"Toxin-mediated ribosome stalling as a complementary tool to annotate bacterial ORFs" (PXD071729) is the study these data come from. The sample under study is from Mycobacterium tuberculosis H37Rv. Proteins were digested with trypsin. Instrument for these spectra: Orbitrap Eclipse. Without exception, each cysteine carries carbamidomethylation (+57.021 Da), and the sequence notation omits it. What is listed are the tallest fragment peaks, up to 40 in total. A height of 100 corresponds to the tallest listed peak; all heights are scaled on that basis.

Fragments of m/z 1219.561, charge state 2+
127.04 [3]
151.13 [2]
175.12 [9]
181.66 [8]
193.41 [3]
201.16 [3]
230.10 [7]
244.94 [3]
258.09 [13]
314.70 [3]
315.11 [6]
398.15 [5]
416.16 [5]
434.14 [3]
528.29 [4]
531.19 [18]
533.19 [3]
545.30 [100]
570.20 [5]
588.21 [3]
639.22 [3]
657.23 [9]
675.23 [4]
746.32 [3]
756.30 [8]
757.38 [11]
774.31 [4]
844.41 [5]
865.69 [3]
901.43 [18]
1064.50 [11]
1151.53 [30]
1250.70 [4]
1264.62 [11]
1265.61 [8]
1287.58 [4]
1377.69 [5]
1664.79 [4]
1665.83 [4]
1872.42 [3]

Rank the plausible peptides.
#1 PCGTDGSVGTELISYGSPDPSSVR 99%

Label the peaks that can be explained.
| m/z | ion |
|---|---|
| 175.12 | y1+ |
| 230.10 | a2+ |
| 258.09 | b2+ |
| 315.11 | b3+ |
| 398.15 | b4-H2O+ |
| 416.16 | b4+ |
| 434.14 | CGTD internal |
| 531.19 | b5+ |
| 545.30 | y5+ |
| 570.20 | b6-H2O+ |
| 588.21 | b6+ |
| 657.23 | b7-H2O+ |
| 675.23 | b7+ |
| 756.30 | b8-H2O+ |
| 757.38 | y7+ |
| 774.31 | b8+ |
| 844.41 | y8+ |
| 901.43 | y9+ |
| 1064.50 | y10+ |
| 1151.53 | y11+ |
| 1264.62 | y12+ |
| 1287.58 | b13+ |
| 1377.69 | y13+ |
| 1664.79 | y16+ |

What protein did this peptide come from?
Long-chain-fatty-acid--AMP ligase FadD26 (fadD26, P9WQ43), residues 364 to 387.

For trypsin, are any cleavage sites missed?
Missed cleavages: none.

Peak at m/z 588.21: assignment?
The ion b6+ accounts for m/z 588.21: the first 6 residues (PCGTDG), charge 1+.